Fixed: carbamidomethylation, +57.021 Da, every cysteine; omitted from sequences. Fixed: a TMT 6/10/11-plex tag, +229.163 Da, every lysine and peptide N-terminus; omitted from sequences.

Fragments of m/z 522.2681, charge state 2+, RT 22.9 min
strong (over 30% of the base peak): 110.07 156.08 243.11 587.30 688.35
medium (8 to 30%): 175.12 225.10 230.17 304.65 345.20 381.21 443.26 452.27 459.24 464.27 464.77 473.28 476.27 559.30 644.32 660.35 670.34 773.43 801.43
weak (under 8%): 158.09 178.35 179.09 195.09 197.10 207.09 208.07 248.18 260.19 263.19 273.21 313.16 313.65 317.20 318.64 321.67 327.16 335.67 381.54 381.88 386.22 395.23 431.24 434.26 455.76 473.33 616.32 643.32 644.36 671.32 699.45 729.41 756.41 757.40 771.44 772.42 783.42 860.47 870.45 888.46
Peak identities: {"imm. H": 110.07, "y1": 156.08, "y2-H2O": 225.10, "intact tag": 230.17, "y2": 243.11, "a1": 317.20, "b1": 345.20, "a2": 431.24, "b2": 459.24, "a3": 559.30, "b3": 587.30, "a4": 660.35, "b4-H2O": 670.34, "b4-NH3": 671.32, "b4": 688.35, "a5": 773.43, "b5-H2O": 783.42, "b5": 801.43, "a6": 860.47, "b6-H2O": 870.45, "b6": 888.46}
Candidate: DNQTLSH
ID confidence: 98%
Formula: C40[13C]4H71N12[15N]O16
Precursor error: -2.9 ppm
Intensity explained: 65%
Cleavages seen: 6 of 6
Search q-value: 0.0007

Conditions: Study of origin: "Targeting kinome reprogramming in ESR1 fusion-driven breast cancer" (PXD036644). Species in the dataset: Homo sapiens and Mus musculus. Sample details: material: patient-derived xenograft tumor; clinical group: ER-positive breast cancer; fraction: 05. Protease: trypsin. Spectra from LTQ Orbitrap, fragmentation method HCD.